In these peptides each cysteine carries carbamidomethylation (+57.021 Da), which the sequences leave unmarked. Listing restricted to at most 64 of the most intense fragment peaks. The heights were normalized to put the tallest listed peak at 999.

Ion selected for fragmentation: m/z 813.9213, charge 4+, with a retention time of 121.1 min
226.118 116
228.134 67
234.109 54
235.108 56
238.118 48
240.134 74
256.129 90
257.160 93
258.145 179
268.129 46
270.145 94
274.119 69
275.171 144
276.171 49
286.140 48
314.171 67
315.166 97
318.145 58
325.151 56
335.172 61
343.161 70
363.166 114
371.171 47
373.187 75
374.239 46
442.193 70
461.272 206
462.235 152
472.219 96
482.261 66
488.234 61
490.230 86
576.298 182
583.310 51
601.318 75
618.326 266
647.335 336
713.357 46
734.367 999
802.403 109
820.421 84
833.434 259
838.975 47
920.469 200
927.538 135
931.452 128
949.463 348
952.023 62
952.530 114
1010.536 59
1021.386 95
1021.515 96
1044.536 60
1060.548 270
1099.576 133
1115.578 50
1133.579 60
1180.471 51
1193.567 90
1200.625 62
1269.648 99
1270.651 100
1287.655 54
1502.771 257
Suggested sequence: FSGAVSSLAELAPGTSFKPVLGDTSVSADSVQK
Match confidence: almost certain, 99%
Modifications: none | Intensity explained: 79% | Bond coverage: 18 of 32 | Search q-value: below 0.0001 | Protein's organism: Dicentrarchus labrax | Neutral mass: 3251.656 Da | Order not fixed by the main ion series: F1-S2, G3-A4, S6-A9, L11-A12, P13-G14, T15-K18, P19-L21, G22-D23, Q32-K33
Labelled peaks:
275.17  y2 +QK
374.24  y3 +V
461.27  y4 +S
576.30  y5 +D
647.34  y6 +A
734.37  y7 +S
833.43  y8 +V
920.47  y9 +S
1021.52  y10 +T
1193.57  y12 +GD
1502.77  y15 +PVL
1060.55  y21²⁺
235.11  b2 +FS
363.17  b4 +GA
462.24  b5 +V
820.42  b9
949.46  b10 +E
1133.58  b12 +LA
1287.66  b14 +PG
257.16  y2-H2O
258.15  y2-NH3
315.17  y6-H2O²⁺
274.12  b3-H2O
802.40  b9-H2O
931.45  b10-H2O
1044.54  b11-H2O
1115.58  b12-H2O
1269.65  b14-H2O
335.17  a4
226.12  internal-APG
228.13  internal-VQ
238.12  internal-PGT-H2O
256.13  internal-PGT
276.17  internal-FK
286.14  internal-LGD
314.17  internal-LAE
343.16  internal-PGTS
482.26  internal-PVLGD
490.23  internal-PGTSF
583.31  internal-PVLGDT
618.33  internal-PGTSFK
1270.65  b14-H2O 13C

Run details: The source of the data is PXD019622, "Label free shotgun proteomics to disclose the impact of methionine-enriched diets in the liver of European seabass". Organism: Dicentrarchus labrax. Sample details: material: liver; time: 85 days of feeding. The proteins were cleaved with trypsin. Mass spectrometer used: Q Exactive.